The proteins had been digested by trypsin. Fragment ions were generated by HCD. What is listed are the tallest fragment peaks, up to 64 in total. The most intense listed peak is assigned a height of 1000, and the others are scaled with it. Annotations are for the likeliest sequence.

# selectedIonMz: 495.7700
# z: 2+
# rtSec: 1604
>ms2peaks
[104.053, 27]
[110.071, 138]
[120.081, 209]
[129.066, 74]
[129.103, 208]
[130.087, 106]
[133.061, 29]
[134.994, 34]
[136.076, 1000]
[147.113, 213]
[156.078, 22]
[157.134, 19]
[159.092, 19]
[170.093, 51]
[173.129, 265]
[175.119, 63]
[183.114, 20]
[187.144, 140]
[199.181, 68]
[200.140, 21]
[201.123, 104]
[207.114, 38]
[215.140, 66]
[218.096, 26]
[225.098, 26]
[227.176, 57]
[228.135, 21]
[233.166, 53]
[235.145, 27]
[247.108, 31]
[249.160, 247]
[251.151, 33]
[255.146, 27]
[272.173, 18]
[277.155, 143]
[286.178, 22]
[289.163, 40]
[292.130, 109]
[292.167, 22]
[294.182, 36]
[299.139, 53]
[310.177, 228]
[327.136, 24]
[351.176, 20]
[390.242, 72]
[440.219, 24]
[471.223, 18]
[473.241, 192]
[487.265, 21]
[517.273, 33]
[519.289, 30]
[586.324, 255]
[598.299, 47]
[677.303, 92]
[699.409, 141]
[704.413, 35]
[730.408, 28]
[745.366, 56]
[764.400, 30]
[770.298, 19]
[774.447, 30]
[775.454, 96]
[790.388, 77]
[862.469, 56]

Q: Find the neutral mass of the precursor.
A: That works out to 989.525 Da: (m/z − 1.00728) × 2.

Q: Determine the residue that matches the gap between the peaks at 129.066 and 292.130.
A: Measured gap 163.064 versus residue mass 163.063: a match to tyrosine (Y).

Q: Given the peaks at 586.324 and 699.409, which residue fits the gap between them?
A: A gap of 113.085 fits leucine or isoleucine (L/I), residue mass 113.084.

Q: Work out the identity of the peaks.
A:
| m/z | ion |
|---|---|
| 136.076 | imm Y |
| 586.324 | y4 |
| 249.160 | internal YI-CO |
| 310.177 | y2 |
| 147.113 | y1 |
| 129.103 | y1-H2O |
| 473.241 | y3 |
| 277.155 | internal YI |
| 699.409 | y5 |
| 292.130 | b3 |
| 130.087 | y1-NH3 |
| 129.066 | b2 |
| 390.242 | internal YII |
| 199.181 | internal II-CO |
| 227.176 | internal II |
| 862.469 | y6 |
| 299.139 | internal YY-CO |
| 327.136 | internal YY |
| 440.219 | internal IYY |
| 292.167 | y2-H2O |

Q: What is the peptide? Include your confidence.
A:
#1 GAYIIYYK - firm, 99%

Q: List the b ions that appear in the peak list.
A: b2 and b3.

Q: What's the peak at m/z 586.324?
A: Ion y4 is the peak at m/z 586.324: the last 4 residues (IYYK), charge 1+.

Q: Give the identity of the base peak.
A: m/z 136.076 represents imm Y, namely the immonium ion of tyrosine.